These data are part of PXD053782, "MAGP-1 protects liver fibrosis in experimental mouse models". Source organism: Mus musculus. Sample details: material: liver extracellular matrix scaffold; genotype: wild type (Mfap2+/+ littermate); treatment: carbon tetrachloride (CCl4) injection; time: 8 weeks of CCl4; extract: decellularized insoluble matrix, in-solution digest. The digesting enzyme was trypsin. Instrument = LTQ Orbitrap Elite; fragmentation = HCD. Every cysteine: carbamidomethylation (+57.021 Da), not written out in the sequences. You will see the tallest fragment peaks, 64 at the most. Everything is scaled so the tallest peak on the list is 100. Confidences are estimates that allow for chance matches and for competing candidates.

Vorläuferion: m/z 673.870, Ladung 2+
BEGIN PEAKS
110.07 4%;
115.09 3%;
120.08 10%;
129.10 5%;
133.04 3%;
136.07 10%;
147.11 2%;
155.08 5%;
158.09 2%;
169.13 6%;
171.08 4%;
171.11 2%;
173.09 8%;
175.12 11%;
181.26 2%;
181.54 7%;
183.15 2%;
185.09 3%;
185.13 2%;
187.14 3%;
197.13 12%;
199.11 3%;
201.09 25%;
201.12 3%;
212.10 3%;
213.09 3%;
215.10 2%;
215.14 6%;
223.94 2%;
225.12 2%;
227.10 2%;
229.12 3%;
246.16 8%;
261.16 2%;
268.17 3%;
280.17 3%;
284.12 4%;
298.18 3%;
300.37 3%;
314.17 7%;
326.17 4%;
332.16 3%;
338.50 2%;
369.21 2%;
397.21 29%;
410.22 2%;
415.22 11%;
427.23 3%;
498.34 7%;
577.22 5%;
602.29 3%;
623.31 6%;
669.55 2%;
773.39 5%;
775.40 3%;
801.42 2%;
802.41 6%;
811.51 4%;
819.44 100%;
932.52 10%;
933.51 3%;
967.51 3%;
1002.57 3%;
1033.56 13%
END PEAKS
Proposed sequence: AEITIPVTFEAR [99%]
Modified residues: none
Calculated mass: 1345.7242 Da
Matched intensity: 68%
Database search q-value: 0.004
Source protein: Heat shock protein beta-1 (Hspb1, P14602)
Protein positions: 181-192
Precursor neutral mass: 1345.725 Da
Order taken from the database: A1-E2, P6-V7, T8-E10
Fragment annotation: y1 175.12, y2 246.16, y5 623.31, y7 819.44, y7++ 410.22, y8 932.52, y9 1033.56, b2 201.09, b3 314.17, b4 415.22, y1-NH3 158.09, y7-H2O 801.42, y7-NH3 802.41, b4-H2O 397.21, a2 173.09, int(PV-CO) 169.13, int(IT-CO) 187.14, int(PV) 197.13, int(VT) 201.12, int(IT) 215.14, int(PVT-H2O) 280.17, int(PVT) 298.18, imm(F) 120.08